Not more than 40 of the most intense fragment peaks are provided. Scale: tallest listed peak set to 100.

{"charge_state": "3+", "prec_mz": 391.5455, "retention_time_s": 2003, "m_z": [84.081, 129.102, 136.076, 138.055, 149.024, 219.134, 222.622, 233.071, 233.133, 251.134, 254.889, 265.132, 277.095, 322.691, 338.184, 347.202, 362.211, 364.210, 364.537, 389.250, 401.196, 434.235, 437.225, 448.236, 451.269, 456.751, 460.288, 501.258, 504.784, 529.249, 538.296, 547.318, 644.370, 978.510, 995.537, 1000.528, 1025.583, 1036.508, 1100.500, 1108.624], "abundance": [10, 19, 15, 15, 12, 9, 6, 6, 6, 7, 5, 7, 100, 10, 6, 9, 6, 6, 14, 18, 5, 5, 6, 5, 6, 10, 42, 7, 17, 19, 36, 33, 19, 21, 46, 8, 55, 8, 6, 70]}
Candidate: M(ox)PRQPSATRL
Est. probability: 99%
Other contenders: none
Calculated monoisotopic mass: 1171.6132 Da | Precursor mass error: +1.3 ppm | Intensity explained: 33% | Cleavages seen: 6 of 9 | Precursor neutral mass: 1171.615 Da | Order taken from the database: P2-R3, T8-L10
Fragment assignments: y3 389.250, y4 460.288, y5 547.318, y6 644.370, y6^2 322.691, y9 1025.583, b3 401.196, b4 529.249, b4^2 265.132, y9-NH3^2 504.784, a4 501.258

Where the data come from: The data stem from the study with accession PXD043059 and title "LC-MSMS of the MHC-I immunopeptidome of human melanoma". The sample was sourced from Homo sapiens. Recorded for this sample: extract: MHC class I immunoprecipitated peptides. The spectra come from peptides that were not subjected to protease digestion. Instrument used: orbitrap.